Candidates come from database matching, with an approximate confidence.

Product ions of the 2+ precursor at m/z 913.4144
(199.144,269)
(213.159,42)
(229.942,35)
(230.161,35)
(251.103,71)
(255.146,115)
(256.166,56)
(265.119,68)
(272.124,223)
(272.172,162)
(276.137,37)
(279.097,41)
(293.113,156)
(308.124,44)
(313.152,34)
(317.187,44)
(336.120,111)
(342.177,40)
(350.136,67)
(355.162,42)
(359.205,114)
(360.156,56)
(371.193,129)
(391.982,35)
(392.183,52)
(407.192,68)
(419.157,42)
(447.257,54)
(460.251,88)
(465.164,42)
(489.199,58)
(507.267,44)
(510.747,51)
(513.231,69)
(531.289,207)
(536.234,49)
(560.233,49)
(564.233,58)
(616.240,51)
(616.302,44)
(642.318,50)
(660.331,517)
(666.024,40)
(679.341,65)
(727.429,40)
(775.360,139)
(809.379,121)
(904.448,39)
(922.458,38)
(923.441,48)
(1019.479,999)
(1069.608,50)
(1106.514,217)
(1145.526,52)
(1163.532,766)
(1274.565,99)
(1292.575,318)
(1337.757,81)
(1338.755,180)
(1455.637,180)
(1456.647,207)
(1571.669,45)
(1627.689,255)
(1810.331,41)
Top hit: VVGDYEGSPFDEATSPR (0.99)
Modifications: none | Molecular formula: C79H116N20O30 | Monoisotopic mass: 1824.8166 Da | Error: -1.3 ppm | Bond coverage: 13 of 16 | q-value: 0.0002
Peak annotations:
- y9, 1019.479
- y11, 1163.532
- y6, 660.331
- y12, 1292.575
- b2, 199.144
- y15, 1627.689
- int. VGD, 272.124
- y10, 1106.514
- y5, 531.289
- y13 isotope, 1456.647
- y13, 1455.637
- y2, 272.172
- int. YE, 293.113
- y7, 775.360
- b4, 371.193
- y2-NH3, 255.146
- y3, 359.205
- int. GDY, 336.120
- y12-H2O, 1274.565
- y4, 460.251
- int. DY-CO, 251.103
- int. YE-CO, 265.119
- int. YEG, 350.136
- int. PFDE, 489.199
- int. PFD, 360.156
- b3, 256.166
- y11-H2O, 1145.526
- y6-H2O, 642.318
- int. PFDEA, 560.233
- int. GDYE, 465.164
- int. DY, 279.097
- y3-NH3, 342.177

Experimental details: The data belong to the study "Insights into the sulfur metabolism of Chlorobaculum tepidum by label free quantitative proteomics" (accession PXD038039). The sample under study is from Chlorobaculum tepidum TLS. Sample details: material: extracellular sulfur globules; time: 20 hours post incubation. Digested with trypsin. Which fragmentation method? HCD.